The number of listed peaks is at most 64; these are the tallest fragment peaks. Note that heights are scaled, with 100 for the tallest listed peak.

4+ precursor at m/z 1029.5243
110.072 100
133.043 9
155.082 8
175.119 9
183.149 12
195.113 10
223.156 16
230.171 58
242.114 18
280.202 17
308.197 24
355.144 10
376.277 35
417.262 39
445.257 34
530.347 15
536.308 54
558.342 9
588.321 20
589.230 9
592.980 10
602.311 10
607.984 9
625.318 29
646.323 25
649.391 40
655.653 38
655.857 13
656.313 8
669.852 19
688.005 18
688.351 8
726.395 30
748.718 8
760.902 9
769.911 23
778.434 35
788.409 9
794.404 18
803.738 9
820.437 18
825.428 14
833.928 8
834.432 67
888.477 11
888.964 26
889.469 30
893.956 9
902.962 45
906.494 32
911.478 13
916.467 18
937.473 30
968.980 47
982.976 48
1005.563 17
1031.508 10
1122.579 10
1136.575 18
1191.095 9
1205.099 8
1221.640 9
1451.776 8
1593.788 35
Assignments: 376.28 is y1; 536.31 is y2; 649.39 is y3; 778.43 is y4; 906.49 is y5; 1005.56 is y6; 1221.64 is y8; 1593.79 is y12; 588.32 is b6++; 669.85 is b7++; 1451.78 is b8; 726.40 is b8++; 769.91 is b9++; 834.43 is b10++; 902.96 is b11++; 602.31 is b11+++; 982.98 is b12++; 655.65 is b12+++; 1031.51 is b13++; 688.01 is b13+++; 1136.58 is b15++; 1205.10 is b16++; 803.74 is b16+++; 888.48 is y5-H2O; 889.47 is y5-NH3; 760.90 is b9-H2O++; 825.43 is b10-H2O++; 893.96 is b11-H2O++; 155.08 is int. PG; 195.11 is int. PP; 242.11 is int. PGS; 308.20 is int. PPL; 355.14 is int. C(cam)PP; 445.26 is int. PPLH; 558.34 is int. PPLHI; 589.23 is int. PGSMSE; 110.07 is immonium H; 133.04 is immonium C(cam); 230.17 is intact tag
Matches:
* (tmt)-ESEK(tmt)ENYLSEHC(cam)PPLHIPGSMSEVQELC(cam)K(tmt) (prob. 0.99)
Modifications: a TMT 6/10/11-plex tag on the N-terminus, a TMT 6/10/11-plex tag on K4, carbamidomethylation on C12, carbamidomethylation on C28 and a TMT 6/10/11-plex tag on K29; Theoretical neutral mass: 4114.0418 Da; Precursor mass error: +6.4 ppm; Share of listed intensity explained: 70%; Bond coverage: 18 of 28; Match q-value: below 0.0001; Protein: Troponin I, fast skeletal muscle (Tnni2, P13412); Taxon: Mus musculus; Observed mass: 4114.068 Da; Order taken from the database: E1-N6, P14-L15, P18-M21, S22-E23

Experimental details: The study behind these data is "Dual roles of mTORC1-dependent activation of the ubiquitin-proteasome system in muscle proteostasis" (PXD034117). Sample species: Mus musculus. Proteins were subjected to digestion with trypsin. Instrument: Q Exactive HF.